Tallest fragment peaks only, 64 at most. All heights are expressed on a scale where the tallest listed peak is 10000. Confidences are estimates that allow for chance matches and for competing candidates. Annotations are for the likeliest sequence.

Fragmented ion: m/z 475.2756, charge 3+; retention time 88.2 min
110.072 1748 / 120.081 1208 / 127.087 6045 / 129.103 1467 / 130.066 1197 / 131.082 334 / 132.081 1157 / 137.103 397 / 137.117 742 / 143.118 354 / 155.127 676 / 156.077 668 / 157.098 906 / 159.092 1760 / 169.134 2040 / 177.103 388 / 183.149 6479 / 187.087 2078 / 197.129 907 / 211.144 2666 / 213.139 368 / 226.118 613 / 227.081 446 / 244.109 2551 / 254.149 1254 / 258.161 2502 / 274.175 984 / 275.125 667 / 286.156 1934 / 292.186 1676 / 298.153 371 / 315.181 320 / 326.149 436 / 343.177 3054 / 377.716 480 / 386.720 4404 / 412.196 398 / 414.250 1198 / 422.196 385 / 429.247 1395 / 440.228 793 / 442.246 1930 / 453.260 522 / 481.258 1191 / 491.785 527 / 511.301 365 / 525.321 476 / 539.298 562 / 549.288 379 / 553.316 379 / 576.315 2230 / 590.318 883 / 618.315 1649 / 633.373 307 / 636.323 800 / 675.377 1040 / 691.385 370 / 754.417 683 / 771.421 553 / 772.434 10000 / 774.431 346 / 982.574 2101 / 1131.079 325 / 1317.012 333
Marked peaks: y1 +K(+8) at 155.127 | y2 +H at 292.186 | y3 +H at 429.247 | y4 +F at 576.315 | y5 +V at 675.377 | y6 +P at 772.434 | y6++ at 386.720 | y8 +PI at 982.574 | y8++ at 491.785 | b2 +VW at 286.156 | b3 +G at 343.177 | b4 +V at 442.246 | b5 +P at 539.298 | y1-H2O at 137.117 | y2-H2O at 274.175 | a2 at 258.161 | a3 at 315.181 | a4 at 414.250 | a5 at 511.301 | int(GV-CO) at 129.103 | int(GV) at 157.098 | int(VP-CO) at 169.134 | int(PI-CO) at 183.149 | int(VP) at 197.129 | int(PI) at 211.144 | int(WG) at 244.109 | int(GVP) at 254.149 | int(HH) at 275.125 | int(FHH) at 422.196 | int(WGVP) at 440.228 | int(PVFH) at 481.258 | int(PVFHH) at 618.315 | Imm-H at 110.072 | Imm-F at 120.081 | Imm-W at 159.092
Proposed peptide: VWGVPIPVFHHK(+8) - almost certain
Chemical formula: C65[13C]6H102N16[15N]2O13
Share of listed intensity explained: 75%

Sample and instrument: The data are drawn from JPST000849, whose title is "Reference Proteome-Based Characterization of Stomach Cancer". The sample originates from Homo sapiens. Digestion enzyme: trypsin. MS2 spectra: HCD, acquired on Q Exactive.